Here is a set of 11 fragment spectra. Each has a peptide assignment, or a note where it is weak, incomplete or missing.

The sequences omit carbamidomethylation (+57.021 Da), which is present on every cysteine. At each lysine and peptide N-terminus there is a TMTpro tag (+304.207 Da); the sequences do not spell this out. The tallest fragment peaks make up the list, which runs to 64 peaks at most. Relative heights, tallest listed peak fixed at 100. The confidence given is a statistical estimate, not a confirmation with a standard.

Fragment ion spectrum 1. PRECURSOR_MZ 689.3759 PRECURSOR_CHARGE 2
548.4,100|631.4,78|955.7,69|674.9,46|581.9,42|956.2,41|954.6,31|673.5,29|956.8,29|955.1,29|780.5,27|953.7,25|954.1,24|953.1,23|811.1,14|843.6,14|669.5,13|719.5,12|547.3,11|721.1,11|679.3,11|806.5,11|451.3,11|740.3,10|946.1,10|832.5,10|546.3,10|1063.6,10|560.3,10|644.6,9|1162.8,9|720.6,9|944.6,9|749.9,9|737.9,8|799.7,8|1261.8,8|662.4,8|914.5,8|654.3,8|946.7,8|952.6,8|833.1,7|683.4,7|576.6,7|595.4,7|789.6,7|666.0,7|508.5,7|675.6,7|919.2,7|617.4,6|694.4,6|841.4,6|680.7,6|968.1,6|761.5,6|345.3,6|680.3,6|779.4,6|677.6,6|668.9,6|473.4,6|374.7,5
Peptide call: not identified
Precursor neutral mass: 1376.737 Da

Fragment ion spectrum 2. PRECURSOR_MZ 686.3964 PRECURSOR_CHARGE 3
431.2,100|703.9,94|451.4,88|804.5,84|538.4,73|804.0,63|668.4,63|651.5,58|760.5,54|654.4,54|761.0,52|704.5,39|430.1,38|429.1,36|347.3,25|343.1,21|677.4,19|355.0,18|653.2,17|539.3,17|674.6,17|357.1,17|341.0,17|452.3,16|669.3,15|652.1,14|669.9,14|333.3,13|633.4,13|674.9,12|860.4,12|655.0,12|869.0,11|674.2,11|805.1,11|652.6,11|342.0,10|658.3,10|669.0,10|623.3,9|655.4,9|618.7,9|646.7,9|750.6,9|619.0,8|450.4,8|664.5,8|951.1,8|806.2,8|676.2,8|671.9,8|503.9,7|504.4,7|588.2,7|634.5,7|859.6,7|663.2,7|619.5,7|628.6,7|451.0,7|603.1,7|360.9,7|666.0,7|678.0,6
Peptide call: FSLLVDSQLDSPK [40%]
Precursor neutral mass: 2056.167 Da
Peak annotations: {"y1": 451.4, "b9 2+": 654.4, "y4": 750.6}

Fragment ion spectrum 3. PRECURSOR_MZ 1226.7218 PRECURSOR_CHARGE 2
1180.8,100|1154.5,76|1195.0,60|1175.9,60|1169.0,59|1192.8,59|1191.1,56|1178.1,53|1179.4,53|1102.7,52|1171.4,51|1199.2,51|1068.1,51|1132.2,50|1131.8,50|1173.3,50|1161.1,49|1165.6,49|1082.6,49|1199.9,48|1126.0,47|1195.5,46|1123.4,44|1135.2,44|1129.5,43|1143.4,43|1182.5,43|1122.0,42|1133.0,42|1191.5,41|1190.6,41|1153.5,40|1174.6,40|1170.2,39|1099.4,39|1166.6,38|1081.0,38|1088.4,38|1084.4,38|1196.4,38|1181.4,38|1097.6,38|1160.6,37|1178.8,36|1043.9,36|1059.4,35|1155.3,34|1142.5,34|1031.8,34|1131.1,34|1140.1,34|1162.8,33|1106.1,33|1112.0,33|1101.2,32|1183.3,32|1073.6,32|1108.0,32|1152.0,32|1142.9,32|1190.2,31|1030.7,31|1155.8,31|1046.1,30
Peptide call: no reliable match
Precursor neutral mass: 2451.429 Da

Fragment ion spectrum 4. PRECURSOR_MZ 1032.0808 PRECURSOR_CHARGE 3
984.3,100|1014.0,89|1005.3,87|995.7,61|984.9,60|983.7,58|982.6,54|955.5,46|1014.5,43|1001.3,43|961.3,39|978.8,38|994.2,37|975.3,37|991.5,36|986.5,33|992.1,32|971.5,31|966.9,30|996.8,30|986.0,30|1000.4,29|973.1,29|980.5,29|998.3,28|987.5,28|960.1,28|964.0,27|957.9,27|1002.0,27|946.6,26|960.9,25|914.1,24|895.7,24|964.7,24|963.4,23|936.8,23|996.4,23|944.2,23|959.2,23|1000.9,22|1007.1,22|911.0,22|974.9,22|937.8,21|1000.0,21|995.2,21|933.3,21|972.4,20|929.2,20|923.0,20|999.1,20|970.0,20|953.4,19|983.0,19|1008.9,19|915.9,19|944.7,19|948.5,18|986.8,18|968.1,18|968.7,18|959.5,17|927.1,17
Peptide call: unknown
Precursor neutral mass: 3093.221 Da

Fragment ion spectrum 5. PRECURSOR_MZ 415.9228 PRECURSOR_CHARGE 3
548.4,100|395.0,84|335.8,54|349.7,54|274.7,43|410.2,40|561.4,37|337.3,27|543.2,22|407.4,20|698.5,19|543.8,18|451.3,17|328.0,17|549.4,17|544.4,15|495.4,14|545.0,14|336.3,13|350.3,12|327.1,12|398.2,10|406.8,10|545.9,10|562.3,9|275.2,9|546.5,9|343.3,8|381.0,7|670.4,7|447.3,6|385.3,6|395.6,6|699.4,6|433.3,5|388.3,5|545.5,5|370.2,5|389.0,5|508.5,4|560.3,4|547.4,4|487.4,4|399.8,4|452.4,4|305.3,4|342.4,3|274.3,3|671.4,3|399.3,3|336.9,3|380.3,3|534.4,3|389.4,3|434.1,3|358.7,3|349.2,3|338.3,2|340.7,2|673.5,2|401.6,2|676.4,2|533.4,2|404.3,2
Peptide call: unidentified
Precursor neutral mass: 1244.747 Da

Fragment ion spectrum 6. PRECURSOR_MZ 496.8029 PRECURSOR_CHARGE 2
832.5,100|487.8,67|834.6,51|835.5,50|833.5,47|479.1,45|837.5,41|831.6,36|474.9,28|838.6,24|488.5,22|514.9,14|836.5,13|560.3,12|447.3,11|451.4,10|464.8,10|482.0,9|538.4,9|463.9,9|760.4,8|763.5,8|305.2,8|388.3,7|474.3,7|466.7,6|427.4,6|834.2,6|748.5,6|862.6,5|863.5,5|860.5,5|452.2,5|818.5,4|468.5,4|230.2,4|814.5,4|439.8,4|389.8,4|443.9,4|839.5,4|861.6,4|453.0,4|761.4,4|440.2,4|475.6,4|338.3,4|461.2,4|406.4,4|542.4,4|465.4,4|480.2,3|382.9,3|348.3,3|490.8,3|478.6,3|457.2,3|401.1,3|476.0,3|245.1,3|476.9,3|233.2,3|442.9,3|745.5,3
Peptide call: no confident match
Precursor neutral mass: 991.591 Da

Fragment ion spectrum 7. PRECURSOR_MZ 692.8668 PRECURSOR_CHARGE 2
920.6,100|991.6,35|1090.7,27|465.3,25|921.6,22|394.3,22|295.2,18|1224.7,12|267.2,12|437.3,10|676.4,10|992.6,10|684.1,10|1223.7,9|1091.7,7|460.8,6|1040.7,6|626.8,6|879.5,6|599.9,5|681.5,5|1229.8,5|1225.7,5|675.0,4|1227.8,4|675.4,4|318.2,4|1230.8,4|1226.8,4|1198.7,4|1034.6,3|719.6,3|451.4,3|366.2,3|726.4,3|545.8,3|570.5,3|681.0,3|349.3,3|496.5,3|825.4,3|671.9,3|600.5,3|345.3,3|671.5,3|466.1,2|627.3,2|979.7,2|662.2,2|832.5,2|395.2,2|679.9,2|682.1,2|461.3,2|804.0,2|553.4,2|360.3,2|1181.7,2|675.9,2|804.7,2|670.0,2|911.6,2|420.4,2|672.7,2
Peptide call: no confident match
Precursor neutral mass: 1383.719 Da

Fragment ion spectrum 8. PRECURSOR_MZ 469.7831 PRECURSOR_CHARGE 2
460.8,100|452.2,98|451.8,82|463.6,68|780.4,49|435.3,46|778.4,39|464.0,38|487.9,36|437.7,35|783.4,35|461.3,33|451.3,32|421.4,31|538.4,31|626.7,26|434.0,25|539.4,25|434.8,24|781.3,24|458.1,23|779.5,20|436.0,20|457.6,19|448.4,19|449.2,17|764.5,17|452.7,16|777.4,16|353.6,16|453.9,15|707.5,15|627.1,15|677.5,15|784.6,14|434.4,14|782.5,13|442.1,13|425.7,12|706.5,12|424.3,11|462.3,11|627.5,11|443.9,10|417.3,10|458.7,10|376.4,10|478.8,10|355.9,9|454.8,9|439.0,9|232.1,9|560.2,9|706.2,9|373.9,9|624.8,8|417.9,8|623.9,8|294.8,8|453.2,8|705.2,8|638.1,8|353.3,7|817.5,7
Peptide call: no peptide assigned
Precursor neutral mass: 937.552 Da

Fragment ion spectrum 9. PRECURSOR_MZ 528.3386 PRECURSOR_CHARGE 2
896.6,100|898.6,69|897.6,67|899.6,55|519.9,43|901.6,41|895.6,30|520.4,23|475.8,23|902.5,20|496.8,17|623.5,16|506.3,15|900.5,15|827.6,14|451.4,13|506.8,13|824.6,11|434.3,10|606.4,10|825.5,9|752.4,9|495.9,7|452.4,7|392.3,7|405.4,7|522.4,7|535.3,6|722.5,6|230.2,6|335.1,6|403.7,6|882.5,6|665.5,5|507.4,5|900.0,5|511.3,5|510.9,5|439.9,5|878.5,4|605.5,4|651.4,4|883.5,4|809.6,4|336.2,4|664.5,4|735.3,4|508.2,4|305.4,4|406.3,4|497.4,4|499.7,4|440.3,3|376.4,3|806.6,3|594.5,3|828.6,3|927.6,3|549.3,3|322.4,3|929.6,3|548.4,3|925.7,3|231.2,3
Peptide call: unassigned
Precursor neutral mass: 1054.663 Da

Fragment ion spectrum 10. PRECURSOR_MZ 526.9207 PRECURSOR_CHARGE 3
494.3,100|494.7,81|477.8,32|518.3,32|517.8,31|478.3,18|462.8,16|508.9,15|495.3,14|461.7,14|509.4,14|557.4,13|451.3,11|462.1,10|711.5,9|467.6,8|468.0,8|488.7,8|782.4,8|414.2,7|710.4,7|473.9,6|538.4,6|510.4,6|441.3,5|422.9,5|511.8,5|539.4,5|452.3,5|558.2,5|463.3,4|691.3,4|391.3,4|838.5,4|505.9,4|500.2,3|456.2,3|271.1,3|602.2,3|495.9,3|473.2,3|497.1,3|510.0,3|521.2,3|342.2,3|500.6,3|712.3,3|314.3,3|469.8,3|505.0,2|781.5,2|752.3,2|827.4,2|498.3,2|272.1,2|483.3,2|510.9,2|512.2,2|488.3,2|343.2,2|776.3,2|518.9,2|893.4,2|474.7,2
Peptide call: no peptide assigned
Precursor neutral mass: 1577.740 Da

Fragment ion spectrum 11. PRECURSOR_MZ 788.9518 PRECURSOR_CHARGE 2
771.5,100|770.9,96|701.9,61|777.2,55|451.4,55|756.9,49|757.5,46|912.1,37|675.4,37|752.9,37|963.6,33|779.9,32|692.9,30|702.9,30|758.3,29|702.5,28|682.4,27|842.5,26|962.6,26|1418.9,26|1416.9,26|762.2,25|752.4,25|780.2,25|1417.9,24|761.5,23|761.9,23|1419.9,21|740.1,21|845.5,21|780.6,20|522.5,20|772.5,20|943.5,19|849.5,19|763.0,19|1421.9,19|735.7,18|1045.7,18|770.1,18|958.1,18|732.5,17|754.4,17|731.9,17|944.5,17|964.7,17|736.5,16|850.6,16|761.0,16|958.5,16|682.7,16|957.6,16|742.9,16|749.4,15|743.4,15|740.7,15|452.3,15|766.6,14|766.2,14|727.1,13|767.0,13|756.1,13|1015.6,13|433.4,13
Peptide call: QVSISFCK [75%]
Precursor neutral mass: 1575.889 Da
Peak annotations: {"b1 or y1-H2O": 433.4, "y1": 451.4, "y1 M+1": 452.3, "b4": 732.5, "p-H2O 2+": 779.9, "y4": 845.5, "y5": 958.5, "y6": 1045.7}

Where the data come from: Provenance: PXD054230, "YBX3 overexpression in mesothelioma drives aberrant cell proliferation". The sample material stems from Homo sapiens. The study examines changes in RNA-binding proteins in malignant pleural mesothelioma using orthogonal organic phase separation (OOPS). Interfaces (RNA-bound proteins) and inputs (total proteome) of three patient-derived mesothelioma cell lines and healthy primary control cells grown under standard conditions were TMT-multiplexed and analysed, with each deposited result covering all cell lines. The sample: material: cultured cells; extract: OOPS interface (RNA-bound proteins); mixed conditions: mesothelioma patient-derived cell lines 7T, 8T, 13T and healthy primary control cells. Protease: trypsin. Fragmentation: CID; instrument: Orbitrap Fusion Lumos. Fragment masses are of low resolution, good to about 0.5 m/z.